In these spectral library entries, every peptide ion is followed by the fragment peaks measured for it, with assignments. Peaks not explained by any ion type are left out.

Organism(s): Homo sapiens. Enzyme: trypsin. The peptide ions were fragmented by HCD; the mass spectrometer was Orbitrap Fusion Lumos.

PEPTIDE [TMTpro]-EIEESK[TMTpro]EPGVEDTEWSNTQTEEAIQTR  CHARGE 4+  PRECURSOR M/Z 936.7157
159.092:348 [imm(W)]
175.119:74 [y1]
212.103:25 [int(TQ-H2O)]
216.098:42 [int(NT)]
230.113:37 [int(TQ)]
231.097:23 [int(TE)]
254.150:20 [int(PGV)]
276.167:128 [y2]
303.130:33 [int(SNT)]
305.214:24 [whole tag]
383.192:45 [int(EPGV)]
386.215:21 [y3-H2O]
387.198:25 [y3-NH3]
404.225:315 [y3]
434.258:71 [b1]
498.219:70 [int(PGVED)]
517.309:152 [y4]
529.267:21 [y9-H2O++]
547.342:63 [b2]
579.791:35 [y10-H2O++]
588.346:227 [y5]
649.387:33 [int(ESK[TMTpro])]
653.880:22 [b6-H2O++]
662.884:205 [b6++]
676.384:68 [b3]
699.378:19 [y6-H2O]
717.389:217 [y6]
727.406:1000 [b7++]
773.864:20 [y13-NH3++]
775.932:30 [b8++]
804.443:139 [b9++]
805.429:74 [b4]
828.420:26 [y7-H2O]
844.972:27 [b10-H2O++]
846.431:237 [y7]
853.977:300 [b10++]
892.459:26 [b5]
918.499:157 [b11++]
929.468:43 [y8-H2O]
947.479:531 [y8]
976.012:249 [b12++]
1017.529:44 [b13-H2O++]
1026.535:128 [b13++]
1057.526:68 [y9-H2O]
1058.517:75 [y9-NH3]
1075.537:224 [y9]
1082.051:83 [b14-H2O++]
1091.057:511 [b14++]
1158.573:31 [y10-H2O]
1175.590:29 [b15-NH3++]
1176.585:167 [y10]
1184.096:105 [b15++]
1218.608:28 [b16-H2O++]
1219.109:51 [b16-NH3++]
1227.611:56 [b16++]
1272.618:45 [y11-H2O]
1273.607:74 [y11-NH3]
1275.632:26 [b17-H2O++]
1284.632:31 [b17++]
1285.136:57 [b17++ 13C]
1290.629:131 [y11]
1324.762:22 [b6]
1359.650:68 [y12-H2O]
1360.639:102 [y12-NH3]
1377.660:178 [y12]
1453.804:101 [b7]
1546.720:28 [y13-NH3]
1563.738:50 [y13]
Reliability: confident, 99%

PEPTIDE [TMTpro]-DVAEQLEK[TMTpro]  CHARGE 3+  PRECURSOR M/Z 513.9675
173.092:20 [int(AE-CO)]
201.087:67 [int(AE)]
215.139:39 [int(LE-CO)]
226.164:26 [y1++]
240.098:121 [int(EQ-H2O)]
243.134:27 [int(LE)]
258.108:32 [int(EQ)]
281.680:78 [y2-H2O++]
305.214:83 [whole tag]
402.251:49 [y4-H2O++]
420.242:310 [b1]
451.320:674 [y1]
491.316:65 [a2]
519.310:729 [b2]
562.352:235 [a3]
580.363:752 [y2]
590.347:1000 [b3]
691.395:85 [a4]
693.447:287 [y3]
719.390:570 [b4]
804.479:60 [y4-NH3]
819.453:58 [a5]
821.506:19 [y4]
829.438:21 [b5-H2O]
847.448:403 [b5]
Reliability: confident, 99%

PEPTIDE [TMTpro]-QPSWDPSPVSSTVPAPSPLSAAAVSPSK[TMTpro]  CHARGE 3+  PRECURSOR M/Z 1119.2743
141.102:35 [int(PA-CO)]
157.097:50 [int(PS-CO)]
167.081:38 [int(PS-H2O)]
169.097:34 [int(PA)]
169.133:142 [int(PV-CO)]
185.092:70 [int(PS)]
197.128:52 [int(PV)]
266.150:62 [int(PAP)]
280.165:38 [int(TVP-H2O)]
284.160:200 [int(SPV)]
298.176:52 [int(TVP)]
305.214:35 [whole tag]
353.182:98 [int(PAPS)]
369.213:29 [int(TVPA)]
381.213:74 [int(PSPV)]
395.229:101 [int(PSPL)]
405.278:47 [a1]
433.273:569 [b1]
440.250:60 [int(PLSAA)]
450.234:26 [int(PAPSP)]
451.320:107 [y1]
468.245:65 [int(PSPVS)]
482.260:39 [int(PSPLS)]
486.198:64 [int(PSWD)]
511.287:86 [int(PLSAAA)]
538.352:64 [y2]
553.298:76 [int(PSPLSA)]
563.319:74 [int(PAPSPL)]
617.358:98 [b3]
635.405:794 [y3]
666.396:36 [y11++]
670.283:37 [int(PSWDPS)]
704.426:27 [y4-H2O]
722.437:925 [y4]
758.438:68 [y13++]
775.441:44 [a4]
785.426:42 [b4-H2O]
803.437:257 [b4]
821.505:282 [y5]
842.484:133 [y15++]
892.541:232 [y6]
918.464:1000 [b5]
963.579:169 [y7]
1034.616:94 [y8]
1074.554:30 [a7]
1084.537:114 [b7-H2O]
1102.548:565 [b7]
1121.647:114 [y9]
1298.670:90 [b9]
1331.785:102 [y11]
1385.702:29 [b10]
1515.869:111 [y13]
1555.771:48 [b12-H2O]
1573.778:47 [b12]
1654.838:44 [b13-H2O]
1672.848:88 [b13]
1683.957:214 [y15]
Reliability: confident, 99%

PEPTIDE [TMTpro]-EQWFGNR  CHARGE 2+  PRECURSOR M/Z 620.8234
120.081:389 [imm(F)]
158.092:178 [y1-NH3]
159.092:323 [imm(W)]
175.119:792 [y1]
272.135:250 [y2-NH3]
289.162:89 [y2]
305.214:76 [whole tag]
319.140:57 [int(FGN)]
329.157:223 [y3-NH3]
346.183:248 [y3]
406.263:92 [a1]
434.257:527 [b1]
462.213:66 [int(QWF)]
476.225:233 [y4-NH3]
493.251:264 [y4]
534.321:103 [a2]
562.316:930 [b2]
611.818:209 [precursor-H2O++]
612.311:262 [precursor-NH3++]
662.304:154 [y5-NH3]
679.331:308 [y5]
720.400:347 [a3]
748.395:809 [b3]
790.363:190 [y6-NH3]
807.389:1000 [y6]
867.467:125 [a4]
895.463:325 [b4]
952.484:271 [b5]
Reliability: confident, 99%